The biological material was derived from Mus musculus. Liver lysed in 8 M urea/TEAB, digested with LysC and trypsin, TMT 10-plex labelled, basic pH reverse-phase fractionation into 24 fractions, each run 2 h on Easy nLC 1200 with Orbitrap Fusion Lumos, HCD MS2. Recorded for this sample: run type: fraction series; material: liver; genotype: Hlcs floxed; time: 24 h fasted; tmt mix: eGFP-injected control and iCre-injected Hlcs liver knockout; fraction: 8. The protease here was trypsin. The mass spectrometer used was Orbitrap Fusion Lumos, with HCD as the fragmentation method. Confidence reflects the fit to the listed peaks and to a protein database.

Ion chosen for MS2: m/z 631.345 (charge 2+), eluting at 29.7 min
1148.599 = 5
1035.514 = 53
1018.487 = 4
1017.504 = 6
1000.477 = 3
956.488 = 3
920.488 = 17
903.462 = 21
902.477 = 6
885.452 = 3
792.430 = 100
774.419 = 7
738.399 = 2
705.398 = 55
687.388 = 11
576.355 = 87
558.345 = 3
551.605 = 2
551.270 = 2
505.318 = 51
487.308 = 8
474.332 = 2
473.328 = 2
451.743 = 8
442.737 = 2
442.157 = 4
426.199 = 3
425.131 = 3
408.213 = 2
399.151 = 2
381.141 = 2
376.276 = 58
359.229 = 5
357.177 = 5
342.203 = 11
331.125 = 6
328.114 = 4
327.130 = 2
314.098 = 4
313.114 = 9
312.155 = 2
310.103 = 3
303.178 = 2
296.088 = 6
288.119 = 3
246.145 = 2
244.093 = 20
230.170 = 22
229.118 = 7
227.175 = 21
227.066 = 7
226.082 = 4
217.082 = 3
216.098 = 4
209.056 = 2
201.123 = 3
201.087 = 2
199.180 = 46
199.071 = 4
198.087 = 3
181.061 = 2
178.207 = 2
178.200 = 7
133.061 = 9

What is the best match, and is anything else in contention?
ILDQSEAEK[TMT6plex] (confident)

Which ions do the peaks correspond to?
int(QS-H2O) (198.087); int(SE-H2O) (199.071); a2+ (199.180); int(EA) (201.087); int(LD-CO) (201.123); int(QS) (216.098); int(SE) (217.082); b2+ (227.175); int(LD) (229.118); intact tag (230.170); int(DQ) (244.093); int(SEA) (288.119); int(DQS-H2O) (313.114); int(DQS) (331.125); b3+ (342.203); int(LDQ) (357.177); y1+ (376.276); y6-H2O++ (451.743); y2-H2O+ (487.308); y2+ (505.318); y3-H2O+ (558.345); y3+ (576.355); y4-H2O+ (687.388); y4+ (705.398); y5-H2O+ (774.419); y5+ (792.430); y6-H2O+ (902.477); y6-NH3+ (903.462); y6+ (920.488); y7-H2O+ (1017.504); y7-NH3+ (1018.487); y7+ (1035.514); y8+ (1148.599)

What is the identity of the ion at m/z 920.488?
That's y6+ at m/z 920.488, in other words the last 6 residues (QSEAEK), charge 1+.

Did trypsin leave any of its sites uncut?
The peptide contains none.